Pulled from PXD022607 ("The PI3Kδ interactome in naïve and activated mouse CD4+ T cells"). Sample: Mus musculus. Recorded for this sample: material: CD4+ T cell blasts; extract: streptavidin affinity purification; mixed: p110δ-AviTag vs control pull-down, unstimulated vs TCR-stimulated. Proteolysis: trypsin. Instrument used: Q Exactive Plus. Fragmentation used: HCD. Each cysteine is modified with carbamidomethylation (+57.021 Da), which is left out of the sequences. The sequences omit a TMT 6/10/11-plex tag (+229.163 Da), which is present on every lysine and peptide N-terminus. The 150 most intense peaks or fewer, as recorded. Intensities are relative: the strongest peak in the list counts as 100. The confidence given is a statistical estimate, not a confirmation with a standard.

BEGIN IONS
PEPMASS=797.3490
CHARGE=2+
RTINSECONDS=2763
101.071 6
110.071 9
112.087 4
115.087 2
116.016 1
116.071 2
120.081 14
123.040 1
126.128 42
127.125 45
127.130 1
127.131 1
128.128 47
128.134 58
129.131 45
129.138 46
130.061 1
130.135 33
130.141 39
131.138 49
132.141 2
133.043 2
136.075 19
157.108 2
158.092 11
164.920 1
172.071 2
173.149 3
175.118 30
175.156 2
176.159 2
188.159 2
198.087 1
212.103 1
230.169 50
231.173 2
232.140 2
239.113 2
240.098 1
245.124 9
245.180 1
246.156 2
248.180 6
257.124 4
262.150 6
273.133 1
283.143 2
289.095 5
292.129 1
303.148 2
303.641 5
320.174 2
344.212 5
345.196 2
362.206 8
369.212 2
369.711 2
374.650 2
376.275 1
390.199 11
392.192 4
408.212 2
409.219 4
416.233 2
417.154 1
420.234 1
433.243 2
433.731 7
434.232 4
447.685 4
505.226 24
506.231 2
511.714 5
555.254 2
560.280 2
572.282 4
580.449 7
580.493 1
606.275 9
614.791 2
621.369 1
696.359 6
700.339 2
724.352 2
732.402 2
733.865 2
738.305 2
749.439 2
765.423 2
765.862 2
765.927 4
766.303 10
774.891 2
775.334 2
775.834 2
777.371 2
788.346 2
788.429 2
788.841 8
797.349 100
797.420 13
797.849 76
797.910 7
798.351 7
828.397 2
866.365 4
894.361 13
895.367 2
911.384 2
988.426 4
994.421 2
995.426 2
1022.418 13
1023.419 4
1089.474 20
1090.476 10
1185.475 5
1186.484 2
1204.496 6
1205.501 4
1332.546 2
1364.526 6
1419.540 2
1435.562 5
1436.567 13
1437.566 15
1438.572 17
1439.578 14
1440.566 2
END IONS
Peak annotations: y1 175.118; y2 262.150; y3 409.219; y4 572.282; y5 700.339; y6 828.397; y7 988.426; y8 1089.474; y9 1204.496; b1 390.199; b2 505.226; b3 606.275; b4 766.303; b5 894.361; b6 1022.418; b7 1185.475; b8 1332.546; y1-18 157.108; y1-17 158.092; y2-17 245.124; y3-17 392.192; y4-17 555.254; a1 362.206; a4 738.305; a5 866.365; a6 994.421; parent-18^2 788.346; parent-17^2 788.841; parent^2 797.349; int QQ 257.124; int CQ 289.095; int QY 292.129; int CQQ 417.154; imm. Q 101.071; imm. R-17 112.087; imm. F 120.081; imm. C(cam) 133.043; imm. Y 136.075; intact tag 230.169; reporter 126.128; reporter 127.125; reporter 127.130; reporter 127.131; reporter 128.128; reporter 128.134; reporter 129.131; reporter 129.138; reporter 130.135; reporter 130.141; reporter 131.138; reporter+i 132.141; intact tag+i 231.173; b2+i 506.231; parent^2+i 797.849; parent^2+2i 798.351; b5+i 895.367; a6+i 995.426; b6+i 1023.419; y8+i 1090.476; b7+i 1186.484; y9+i 1205.501
Putative peptide: CDTCQQYFSR [0.99]
Mods: only the fixed ones
Calculated mass: 1592.6915 Da
Error: -5.0 ppm
Intensity explained: 80%
Cleavages seen: 9 of 9
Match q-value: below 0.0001
Source protein: Zinc finger protein 281 (Znf281, Q99LI5)
Location: 344-353
Measured neutral mass: 1592.683 Da